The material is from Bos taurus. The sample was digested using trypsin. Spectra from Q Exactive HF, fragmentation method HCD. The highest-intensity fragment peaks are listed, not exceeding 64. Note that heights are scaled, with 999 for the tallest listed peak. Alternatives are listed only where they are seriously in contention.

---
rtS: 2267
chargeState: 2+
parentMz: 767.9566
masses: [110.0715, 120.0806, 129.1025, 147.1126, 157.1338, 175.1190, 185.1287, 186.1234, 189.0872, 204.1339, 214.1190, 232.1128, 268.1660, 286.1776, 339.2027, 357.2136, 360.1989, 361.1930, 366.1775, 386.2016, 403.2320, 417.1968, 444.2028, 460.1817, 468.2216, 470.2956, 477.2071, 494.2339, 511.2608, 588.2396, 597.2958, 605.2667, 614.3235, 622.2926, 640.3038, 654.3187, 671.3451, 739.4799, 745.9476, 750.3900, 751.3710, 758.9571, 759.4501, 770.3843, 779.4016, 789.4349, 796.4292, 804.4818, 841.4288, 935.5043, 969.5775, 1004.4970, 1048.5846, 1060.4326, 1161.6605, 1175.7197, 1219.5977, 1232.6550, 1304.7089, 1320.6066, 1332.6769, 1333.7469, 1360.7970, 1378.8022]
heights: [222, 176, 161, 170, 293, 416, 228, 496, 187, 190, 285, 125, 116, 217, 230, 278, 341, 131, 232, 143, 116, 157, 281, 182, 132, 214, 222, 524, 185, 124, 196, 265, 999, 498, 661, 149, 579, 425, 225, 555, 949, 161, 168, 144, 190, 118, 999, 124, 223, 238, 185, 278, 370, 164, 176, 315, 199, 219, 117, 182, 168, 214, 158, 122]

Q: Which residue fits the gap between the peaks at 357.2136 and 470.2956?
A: The separation is 113.0820, consistent with leucine or isoleucine (L/I) at residue mass 113.0841.

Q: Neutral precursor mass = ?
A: Evaluating 2 × (m/z − 1.00728) gives 1533.899 Da.

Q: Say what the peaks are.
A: a(2) (157.1338), y(1) (175.1190), b(2) (185.1287), b(3)-H2O (268.1660), b(3) (286.1776), b(4)-H2O (339.2027), b(4) (357.2136), y(3) (360.1989), b(5) (470.2956), b(7) (739.4799), prec-H2O²⁺ (758.9571), prec-NH3²⁺ (759.4501), y(7)-NH3 (779.4016), y(7) (796.4292), y(8)-NH3 (935.5043), y(9)-NH3 (1048.5846), y(10)-NH3 (1161.6605), b(11) (1175.7197), y(12)-NH3 (1333.7469), b(13) (1360.7970)

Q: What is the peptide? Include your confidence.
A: AITAILRPPLEQGR (confidence 0.99)

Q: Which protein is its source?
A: Periplakin (PPL, F1N2K8), residues 636 to 649.

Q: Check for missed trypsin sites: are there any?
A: No.